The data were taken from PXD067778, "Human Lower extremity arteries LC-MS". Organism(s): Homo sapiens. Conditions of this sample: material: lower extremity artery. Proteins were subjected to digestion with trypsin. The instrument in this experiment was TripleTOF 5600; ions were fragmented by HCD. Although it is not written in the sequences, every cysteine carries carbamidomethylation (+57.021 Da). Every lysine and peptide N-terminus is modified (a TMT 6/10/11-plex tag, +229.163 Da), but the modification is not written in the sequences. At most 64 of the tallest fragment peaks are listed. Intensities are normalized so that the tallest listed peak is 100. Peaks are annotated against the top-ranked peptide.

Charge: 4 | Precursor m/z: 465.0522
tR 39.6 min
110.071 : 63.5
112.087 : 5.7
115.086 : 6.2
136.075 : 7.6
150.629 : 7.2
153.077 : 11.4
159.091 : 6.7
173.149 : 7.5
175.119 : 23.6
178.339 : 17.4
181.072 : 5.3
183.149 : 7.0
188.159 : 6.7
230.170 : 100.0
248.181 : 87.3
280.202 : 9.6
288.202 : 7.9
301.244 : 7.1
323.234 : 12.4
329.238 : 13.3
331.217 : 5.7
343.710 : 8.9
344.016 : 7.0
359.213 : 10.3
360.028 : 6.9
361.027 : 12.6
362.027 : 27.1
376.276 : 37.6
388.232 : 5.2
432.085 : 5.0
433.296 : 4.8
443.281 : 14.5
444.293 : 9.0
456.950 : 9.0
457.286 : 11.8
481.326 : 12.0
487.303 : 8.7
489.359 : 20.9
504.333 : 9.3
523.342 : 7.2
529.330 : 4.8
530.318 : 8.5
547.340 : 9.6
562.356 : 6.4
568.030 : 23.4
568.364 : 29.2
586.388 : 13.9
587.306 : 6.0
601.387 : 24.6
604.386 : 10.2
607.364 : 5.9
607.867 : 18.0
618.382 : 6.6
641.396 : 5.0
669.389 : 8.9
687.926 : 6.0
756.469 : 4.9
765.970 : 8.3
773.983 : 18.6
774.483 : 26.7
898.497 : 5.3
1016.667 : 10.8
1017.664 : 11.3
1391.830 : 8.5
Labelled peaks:
376.276	y1
489.359	y2
604.386	y3
481.326	y4²⁺
586.388	y6²⁺
329.238	b1
443.281	b2
530.318	b3
343.710	b4²⁺
456.950	b8³⁺
756.469	y9-NH3²⁺
669.389	b4-NH3
301.244	a1
112.087	imm(R-NH3)
230.170	cleaved tag
457.286	b8³⁺ 13C
Ranking:
#1 VNSRPIKDLK	99%
Elemental formula: C75[13C]12H152N19[15N]3O21
Calculated mass: 1856.1816 Da
Intensity explained: 31%
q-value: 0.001